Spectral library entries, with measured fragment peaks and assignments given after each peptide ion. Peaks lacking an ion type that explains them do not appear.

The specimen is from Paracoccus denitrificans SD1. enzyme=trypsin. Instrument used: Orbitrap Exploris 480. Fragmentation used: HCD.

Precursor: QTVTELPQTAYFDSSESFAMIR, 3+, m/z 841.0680
175.119 (32.9) <y1+>
213.087 (13.0) <b2-NH3+>
226.119 (35.0) <int. PQ>
230.114 (15.6) <b2+>
288.204 (19.1) <y2+>
309.156 (50.7) <int. PQT-H2O>
327.166 (21.4) <int. PQT>
413.202 (21.7) <b4-NH3+>
419.243 (16.9) <y3+>
490.280 (26.3) <y4+>
541.264 (23.6) <b5-H2O+>
542.250 (14.4) <b5-NH3+>
559.273 (13.9) <b5+>
637.350 (25.2) <y5+>
654.346 (44.2) <b6-H2O+>
672.357 (47.6) <b6+>
724.380 (59.7) <y6+>
764.699 (31.0) <y20+++>
835.071 (28.2) <prec-H2O+++>
853.424 (40.1) <y7+>
897.464 (18.3) <b8+>
916.426 (14.7) <y16-H2O++>
940.457 (54.0) <y8+>
1027.487 (70.0) <y9+>
1069.553 (16.3) <b10+>
1142.514 (100.0) <y10+>
1289.583 (89.6) <y11+>
1452.645 (51.6) <y12+>
1523.674 (14.3) <y13+>
Confidence: confident, 99%